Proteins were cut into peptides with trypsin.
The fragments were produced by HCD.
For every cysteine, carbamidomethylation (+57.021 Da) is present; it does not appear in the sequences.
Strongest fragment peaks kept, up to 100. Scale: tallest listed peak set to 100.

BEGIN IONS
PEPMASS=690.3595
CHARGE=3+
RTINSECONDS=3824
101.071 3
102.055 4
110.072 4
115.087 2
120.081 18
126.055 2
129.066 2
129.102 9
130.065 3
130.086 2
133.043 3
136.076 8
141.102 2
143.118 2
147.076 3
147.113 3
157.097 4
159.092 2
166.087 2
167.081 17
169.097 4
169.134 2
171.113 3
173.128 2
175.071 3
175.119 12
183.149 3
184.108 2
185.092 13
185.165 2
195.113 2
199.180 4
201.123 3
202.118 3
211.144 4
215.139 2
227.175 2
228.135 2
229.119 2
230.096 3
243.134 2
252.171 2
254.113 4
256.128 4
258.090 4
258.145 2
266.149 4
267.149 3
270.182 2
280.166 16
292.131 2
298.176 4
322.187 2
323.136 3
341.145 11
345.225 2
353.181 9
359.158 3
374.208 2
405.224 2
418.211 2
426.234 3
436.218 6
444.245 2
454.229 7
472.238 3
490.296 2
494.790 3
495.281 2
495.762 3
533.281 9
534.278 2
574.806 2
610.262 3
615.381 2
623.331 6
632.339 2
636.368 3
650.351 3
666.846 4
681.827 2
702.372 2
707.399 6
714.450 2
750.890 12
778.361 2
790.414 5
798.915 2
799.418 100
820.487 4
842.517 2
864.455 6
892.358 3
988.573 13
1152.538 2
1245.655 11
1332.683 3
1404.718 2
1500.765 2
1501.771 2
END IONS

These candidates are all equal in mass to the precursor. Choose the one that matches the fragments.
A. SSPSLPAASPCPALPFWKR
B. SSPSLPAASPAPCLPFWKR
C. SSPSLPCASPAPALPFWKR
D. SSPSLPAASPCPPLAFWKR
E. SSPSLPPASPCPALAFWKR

Chosen: E (SSPSLPPASPCPALAFWKR). Series b and y, matched ions: 9 for A, 8 for B, 9 for C, 11 for D and 18 for E.

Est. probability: 99%
Fragment annotation: immonium F (120.081), immonium C(cam) (133.043), int PA-CO (141.102), a2 (147.076), int SP-CO (157.097), immonium W (159.092), int SP-H2O (167.081), int PA (169.097), int SL-CO (173.128), b2 (175.071), y1 (175.119), int LP-CO (183.149), int SP (185.092), int PP (195.113), int SL (201.123), int LP (211.144), int PC-CO (230.096), b3-H2O (254.113), int PAS (256.128), int PC (258.090), int PPA (266.149), int PSL-H2O (280.166), int PSL (298.176), b4-H2O (341.145), int PPAS (353.181), b4 (359.158), a5 (444.245), b5-H2O (454.229), b5 (472.238), y8++ (494.790), y9++ (574.806), int PPASPC (610.262), y10++ (623.331), y17+++ (632.339), y4 (636.368), y11++ (666.846), y12++ (702.372), y5 (707.399), y13++ (750.890), y14-H2O++ (790.414), y14++ (799.418), y6 (820.487), y8 (988.573), y10 (1245.655), y11 (1332.683), y13 (1500.765), y13 isotope (1501.771)